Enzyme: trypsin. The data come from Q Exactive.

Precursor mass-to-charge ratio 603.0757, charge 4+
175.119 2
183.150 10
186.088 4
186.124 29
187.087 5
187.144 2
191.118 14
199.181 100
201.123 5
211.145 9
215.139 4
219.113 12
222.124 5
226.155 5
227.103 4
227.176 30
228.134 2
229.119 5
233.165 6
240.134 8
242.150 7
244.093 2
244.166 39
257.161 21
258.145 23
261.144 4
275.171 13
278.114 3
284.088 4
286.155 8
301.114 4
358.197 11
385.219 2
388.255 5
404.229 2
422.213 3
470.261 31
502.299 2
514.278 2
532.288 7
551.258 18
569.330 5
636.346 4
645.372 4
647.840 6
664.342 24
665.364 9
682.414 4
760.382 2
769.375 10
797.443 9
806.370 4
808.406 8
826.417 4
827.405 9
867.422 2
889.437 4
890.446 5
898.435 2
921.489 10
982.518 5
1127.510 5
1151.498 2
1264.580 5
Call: LIFAGKQLEDGRTLSDYNIQK, highly likely
Modifications: none | Chemical formula: C107H173N29O34 | Theoretical neutral mass: 2408.2700 Da | Error: +1.5 ppm | Matched intensity: 37% | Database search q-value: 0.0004 | Neutral mass: 2408.274 Da | Residues the ladder does not order: F3-G5, L8-D10, G11-L14, S15-D16, Y17-N18, Q20-K21
Fragment annotation: 199.181: a2, 227.176: b2, 257.161: y2-H2O, 258.145: y2-NH3, 275.171: y2, 385.219: AGKQ internal, 388.255: y3, 404.229: FAGK internal, 502.299: b5, 647.840: y11++, 665.364: y5, 826.417: y14++, 867.422: y7, 890.446: y15++
Probably mixed in: HGLNELYGQDLVPEPK [z=3] - 244.166: y2, 422.213: b4, 470.261: y4, 551.258: b5, 569.330: y5, 664.342: b6, 682.414: y6, 797.443: y7, 827.405: b7, 982.518: y9, 1127.510: b10